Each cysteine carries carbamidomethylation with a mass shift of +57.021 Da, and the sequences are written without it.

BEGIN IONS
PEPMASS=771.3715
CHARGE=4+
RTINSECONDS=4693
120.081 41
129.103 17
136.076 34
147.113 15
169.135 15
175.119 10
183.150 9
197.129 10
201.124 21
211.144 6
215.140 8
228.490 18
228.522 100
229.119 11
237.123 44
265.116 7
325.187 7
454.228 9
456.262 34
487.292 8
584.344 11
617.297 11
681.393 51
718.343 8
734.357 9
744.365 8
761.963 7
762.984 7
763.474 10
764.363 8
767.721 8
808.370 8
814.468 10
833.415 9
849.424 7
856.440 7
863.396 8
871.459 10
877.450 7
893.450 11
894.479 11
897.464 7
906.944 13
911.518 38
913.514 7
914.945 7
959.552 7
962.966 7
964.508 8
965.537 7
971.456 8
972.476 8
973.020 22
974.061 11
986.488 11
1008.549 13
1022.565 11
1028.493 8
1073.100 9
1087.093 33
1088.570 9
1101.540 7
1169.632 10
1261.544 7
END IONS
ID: TYPVQEYFLEDCIQMTHFVPPPKDK (confidence 90%)
Modifications: only the fixed ones | Formula: C142H208N32O41S2 | Monoisotopic mass: 3081.4616 Da | Matched intensity: 35% | Bond coverage: 10 of 24 | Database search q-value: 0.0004 | Source protein: ATP-dependent RNA helicase A (DHX9, Q08211) | Measured neutral mass: 3081.457 Da | Stretches of unproven order: T1-Y2, P3-E6, F8-L9, C12-V19, P22-D24
Explained peaks:
imm(F): 120.081
y1-18: 129.103
imm(Y): 136.076
y1: 147.113
a2: 237.123
b2: 265.116
int(PVQ): 325.187
int(PVQE): 454.228
y4: 487.292
y5: 584.344
int(PVQEY): 617.297
y6: 681.393
b6: 718.343
int(PVQEYF): 764.363
y14(2+): 849.424
b7-18: 863.396
y15(2+): 906.944
y16-17(2+): 962.966
y16(2+): 971.456
y18(2+): 1101.540

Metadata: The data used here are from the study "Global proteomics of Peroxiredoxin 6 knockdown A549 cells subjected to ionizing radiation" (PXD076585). The sample comes from Homo sapiens. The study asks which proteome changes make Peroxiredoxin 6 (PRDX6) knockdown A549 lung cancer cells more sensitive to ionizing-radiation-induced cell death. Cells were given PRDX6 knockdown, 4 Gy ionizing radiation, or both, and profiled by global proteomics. Sample conditions: strain: A549; material: cells. The enzyme used for digestion was trypsin. Instrument: Orbitrap Exploris 480 (fragmentation by HCD).